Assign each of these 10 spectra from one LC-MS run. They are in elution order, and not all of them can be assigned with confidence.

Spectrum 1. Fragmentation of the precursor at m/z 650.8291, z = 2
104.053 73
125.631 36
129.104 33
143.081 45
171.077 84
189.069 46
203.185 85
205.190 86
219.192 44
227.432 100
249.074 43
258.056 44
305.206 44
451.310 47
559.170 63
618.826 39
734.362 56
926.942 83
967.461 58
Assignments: none made
Sequence: not identified

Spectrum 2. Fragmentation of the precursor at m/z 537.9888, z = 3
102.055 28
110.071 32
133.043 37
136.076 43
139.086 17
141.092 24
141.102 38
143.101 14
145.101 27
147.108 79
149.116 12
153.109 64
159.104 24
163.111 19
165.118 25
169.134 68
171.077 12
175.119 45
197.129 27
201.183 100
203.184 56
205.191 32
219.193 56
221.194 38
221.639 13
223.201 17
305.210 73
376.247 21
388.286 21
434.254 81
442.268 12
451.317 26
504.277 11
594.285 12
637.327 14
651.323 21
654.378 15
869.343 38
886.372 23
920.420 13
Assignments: 102.06 (Imm-E) | 175.12 (y1) | 305.21 (tag ion) | 434.25 (b1) | 504.28 (y4)
Sequence: [+304.2054]-EK[+304.2054]LELSER (prob. 0.45)

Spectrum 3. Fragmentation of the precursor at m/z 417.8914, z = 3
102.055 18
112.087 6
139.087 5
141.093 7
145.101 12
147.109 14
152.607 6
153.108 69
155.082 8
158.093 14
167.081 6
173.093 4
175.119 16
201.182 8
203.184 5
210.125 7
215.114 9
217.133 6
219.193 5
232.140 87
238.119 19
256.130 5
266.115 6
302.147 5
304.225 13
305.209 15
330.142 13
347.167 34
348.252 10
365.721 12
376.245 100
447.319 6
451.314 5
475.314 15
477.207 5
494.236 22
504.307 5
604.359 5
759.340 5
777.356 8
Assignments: none made
Sequence: no reliable match

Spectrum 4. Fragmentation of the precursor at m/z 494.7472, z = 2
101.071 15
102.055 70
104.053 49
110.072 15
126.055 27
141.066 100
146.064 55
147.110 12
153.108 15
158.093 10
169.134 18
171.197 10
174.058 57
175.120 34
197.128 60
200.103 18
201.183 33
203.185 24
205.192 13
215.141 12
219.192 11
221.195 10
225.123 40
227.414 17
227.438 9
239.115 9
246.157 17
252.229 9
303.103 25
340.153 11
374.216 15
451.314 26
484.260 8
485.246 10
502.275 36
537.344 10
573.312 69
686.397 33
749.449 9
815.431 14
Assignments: 101.07 (Imm-Q) | 102.06 (Imm-E) | 104.05 (Imm-M) | 146.06 (a1) | 158.09 (y1-NH3) | 174.06 (b1) | 175.12 (y1) | 200.10 (internal-AQ) | 246.16 (y2) | 303.10 (b2) | 374.22 (y3) | 485.25 (y4-NH3) | 502.28 (y4) | 573.31 (y5) | 686.40 (y6)
Sequence: [+42.0106]-MELAQQAR (prob. 0.99)
Precursor mass error: -0.9 ppm; Stretches of unproven order: none

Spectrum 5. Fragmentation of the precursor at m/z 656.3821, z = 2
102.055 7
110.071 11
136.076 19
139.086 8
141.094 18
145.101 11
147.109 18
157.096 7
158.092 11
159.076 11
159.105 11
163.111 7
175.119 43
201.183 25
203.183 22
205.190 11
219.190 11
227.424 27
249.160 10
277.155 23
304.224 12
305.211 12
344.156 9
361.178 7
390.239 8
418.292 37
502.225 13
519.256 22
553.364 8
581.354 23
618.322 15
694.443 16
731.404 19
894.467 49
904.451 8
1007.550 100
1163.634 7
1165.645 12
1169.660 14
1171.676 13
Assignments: 102.06 (Imm-E) | 136.08 (Imm-Y) | 157.10 (internal-VG) | 158.09 (y1-NH3) | 159.08 (internal-GT) | 175.12 (y1) | 249.16 (internal-YL-CO) | 277.16 (internal-YL) | 305.21 (tag ion) | 344.16 (y3-NH3) | 361.18 (y3) | 418.29 (b1) | 502.23 (y5-NH3) | 519.26 (y5) | 553.36 (a2) | 581.35 (b2) | 618.32 (y6) | 694.44 (b3) | 731.40 (y7) | 894.47 (y8)
Sequence: [+304.2054]-LYLVGTGER (prob. 0.90)
Precursor mass error: -0.3 ppm; Species: Capra hircus; Stretches of unproven order: G5-T6, G7-E8

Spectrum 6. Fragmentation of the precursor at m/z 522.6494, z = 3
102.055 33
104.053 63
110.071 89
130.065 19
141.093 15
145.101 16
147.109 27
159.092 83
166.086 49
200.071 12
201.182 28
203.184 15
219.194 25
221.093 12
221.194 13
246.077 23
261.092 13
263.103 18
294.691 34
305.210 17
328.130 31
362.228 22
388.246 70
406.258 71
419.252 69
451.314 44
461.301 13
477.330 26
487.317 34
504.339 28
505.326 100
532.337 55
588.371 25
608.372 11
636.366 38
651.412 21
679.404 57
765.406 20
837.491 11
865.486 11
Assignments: 110.07 (Imm-H) | 159.09 (Imm-W) | 294.69 (y2^2+) | 305.21 (tag ion) | 419.25 (b1) | 451.31 (y1) | 504.34 (a2) | 532.34 (b2) | 588.37 (y2) | 651.41 (a3) | 679.40 (b3) | 837.49 (a4) | 865.49 (b4)
Sequence: [+304.2054]-NLFWIHK[+304.2054] (prob. 0.85)
Precursor mass error: -4.8 ppm; Stretches of unproven order: none

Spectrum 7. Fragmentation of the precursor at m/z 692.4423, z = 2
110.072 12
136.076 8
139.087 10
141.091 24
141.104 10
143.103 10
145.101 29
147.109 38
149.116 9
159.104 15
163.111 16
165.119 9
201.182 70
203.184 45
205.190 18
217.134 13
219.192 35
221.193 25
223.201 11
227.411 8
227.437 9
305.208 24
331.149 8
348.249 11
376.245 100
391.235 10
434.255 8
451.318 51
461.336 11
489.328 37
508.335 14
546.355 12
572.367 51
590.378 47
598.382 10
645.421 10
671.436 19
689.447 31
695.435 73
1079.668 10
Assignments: 305.21 (tag ion) | 348.25 (a1) | 376.25 (b1) | 451.32 (y1) | 461.34 (a2) | 489.33 (b2) | 572.37 (b3-H2O) | 590.38 (b3) | 598.38 (y2) | 671.44 (b4-H2O) | 689.45 (b4) | 695.44 (y3)
Sequence: [+304.2054]-ALTVPFK[+304.2054] (prob. 0.55) / [+304.2054]-AITVPFK[+304.2054] (prob. 0.30)
Mass alone cannot separate the I and L versions.

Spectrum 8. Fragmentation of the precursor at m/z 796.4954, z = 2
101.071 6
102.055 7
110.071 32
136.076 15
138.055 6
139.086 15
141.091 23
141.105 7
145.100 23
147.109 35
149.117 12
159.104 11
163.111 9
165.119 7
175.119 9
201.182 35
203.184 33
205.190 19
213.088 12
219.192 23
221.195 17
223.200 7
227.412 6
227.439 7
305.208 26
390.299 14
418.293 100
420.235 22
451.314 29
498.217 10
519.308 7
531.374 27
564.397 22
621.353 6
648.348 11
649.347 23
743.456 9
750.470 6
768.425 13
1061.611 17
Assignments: 305.21 (tag ion) | 390.30 (a1) | 418.29 (b1) | 451.31 (y1) | 498.22 (internal-PDVAD) | 531.37 (b2) | 564.40 (y2) | 743.46 (b4) | 750.47 (y4) | 1061.61 (y7)
Sequence: [+304.2054]-IIPDVADLK[+304.2054] (prob. 0.85)
Precursor mass error: -2.7 ppm; Stretches of unproven order: P3-D4, A6-D7

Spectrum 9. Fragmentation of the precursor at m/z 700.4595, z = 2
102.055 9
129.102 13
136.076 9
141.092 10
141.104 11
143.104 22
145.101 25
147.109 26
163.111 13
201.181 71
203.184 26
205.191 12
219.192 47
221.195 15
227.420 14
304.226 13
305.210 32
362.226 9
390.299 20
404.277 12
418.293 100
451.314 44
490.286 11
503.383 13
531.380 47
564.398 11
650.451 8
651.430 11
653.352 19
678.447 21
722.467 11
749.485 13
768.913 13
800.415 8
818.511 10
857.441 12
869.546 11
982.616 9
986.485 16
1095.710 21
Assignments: 305.21 (tag ion) | 390.30 (a1) | 418.29 (b1) | 451.31 (y1) | 503.38 (a2) | 531.38 (b2) | 564.40 (y2) | 650.45 (a3) | 651.43 (y3) | 678.45 (b3) | 722.47 (y4) | 749.49 (b4) | 818.51 (b5-H2O) | 869.55 (y5) | 982.62 (y6)
Sequence: [+304.2054]-LLFASLK[+304.2054] (prob. 0.95)
Precursor mass error: -1.1 ppm; Stretches of unproven order: none

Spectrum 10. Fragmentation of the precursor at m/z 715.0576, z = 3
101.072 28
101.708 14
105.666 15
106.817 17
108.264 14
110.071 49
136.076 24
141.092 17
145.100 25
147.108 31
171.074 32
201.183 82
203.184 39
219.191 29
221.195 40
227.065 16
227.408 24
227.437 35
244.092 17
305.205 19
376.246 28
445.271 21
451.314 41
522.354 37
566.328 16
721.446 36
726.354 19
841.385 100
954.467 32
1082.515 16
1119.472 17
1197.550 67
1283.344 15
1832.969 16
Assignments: none made
Sequence: unidentified

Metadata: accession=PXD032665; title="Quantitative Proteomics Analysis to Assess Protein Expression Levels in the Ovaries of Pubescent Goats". Sampled organism(s): Capra hircus. Digestion of the proteins employed trypsin. Instrument of acquisition: Q Exactive HF.